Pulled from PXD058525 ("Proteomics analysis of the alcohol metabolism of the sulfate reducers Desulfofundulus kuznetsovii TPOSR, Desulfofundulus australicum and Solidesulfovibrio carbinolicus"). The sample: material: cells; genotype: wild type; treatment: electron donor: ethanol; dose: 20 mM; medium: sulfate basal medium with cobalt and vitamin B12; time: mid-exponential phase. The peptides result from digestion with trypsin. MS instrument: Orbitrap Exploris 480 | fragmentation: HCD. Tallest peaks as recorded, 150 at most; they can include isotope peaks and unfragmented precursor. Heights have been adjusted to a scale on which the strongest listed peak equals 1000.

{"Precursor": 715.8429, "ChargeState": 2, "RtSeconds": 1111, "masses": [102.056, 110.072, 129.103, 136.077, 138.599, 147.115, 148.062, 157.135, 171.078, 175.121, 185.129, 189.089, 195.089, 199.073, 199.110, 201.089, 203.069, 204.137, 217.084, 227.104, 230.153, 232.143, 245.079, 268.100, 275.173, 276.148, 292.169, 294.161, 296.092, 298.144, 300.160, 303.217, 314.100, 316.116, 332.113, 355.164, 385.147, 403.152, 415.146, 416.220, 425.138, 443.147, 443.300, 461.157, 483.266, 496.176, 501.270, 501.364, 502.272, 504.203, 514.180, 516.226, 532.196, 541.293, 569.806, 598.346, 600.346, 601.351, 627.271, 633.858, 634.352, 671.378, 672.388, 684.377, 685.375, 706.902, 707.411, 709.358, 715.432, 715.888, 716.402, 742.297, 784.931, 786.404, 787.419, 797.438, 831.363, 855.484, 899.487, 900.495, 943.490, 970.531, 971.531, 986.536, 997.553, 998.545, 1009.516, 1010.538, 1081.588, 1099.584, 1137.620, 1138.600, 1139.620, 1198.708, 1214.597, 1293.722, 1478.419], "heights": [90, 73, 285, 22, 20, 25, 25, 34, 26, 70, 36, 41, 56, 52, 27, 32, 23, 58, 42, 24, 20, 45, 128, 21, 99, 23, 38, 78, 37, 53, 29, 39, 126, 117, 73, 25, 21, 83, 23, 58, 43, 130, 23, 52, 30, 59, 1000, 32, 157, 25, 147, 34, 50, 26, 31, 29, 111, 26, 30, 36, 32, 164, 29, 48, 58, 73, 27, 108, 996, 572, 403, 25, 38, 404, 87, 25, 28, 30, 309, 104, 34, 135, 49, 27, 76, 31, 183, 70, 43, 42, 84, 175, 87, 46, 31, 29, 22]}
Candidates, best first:
- ESDEALDAVPEAGK (0.99)
Modifications: none
Chemical formula: C59H95N15O26
Monoisotopic mass: 1429.6573 Da
Backbone bonds with an ion: 11 of 13
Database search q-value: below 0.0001
Observed mass: 1429.671 Da
Order not fixed by the main ion series: E1-S2, P10-E11
Annotated peaks:
147.115: y1
204.137: y2
275.173: y3
501.270: y5
600.346: y6
671.378: y7
786.404: y8
899.487: y9
970.531: y10
1099.584: y11
1214.597: y12
217.084: b2
332.113: b3
461.157: b4
532.196: b5
129.103: y1-H2O
483.266: y5-H2O
541.293: y11-H2O²⁺
199.073: b2-H2O
314.100: b3-H2O
443.147: b4-H2O
514.180: b5-H2O
627.271: b6-H2O
742.297: b7-H2O
102.056: a1
189.089: a2
504.203: a5
157.135: int AL-CO
185.129: int AL
199.110: int PE-CO
201.089: int EA
203.069: int SD
227.104: int PE
245.079: int DE
298.144: int PEA
300.160: int ALD
316.116: int DEA
355.164: int PEAG
403.152: int SDEA
502.272: y5 13C
601.351: y6 13C
900.495: y9 13C
971.531: y10 13C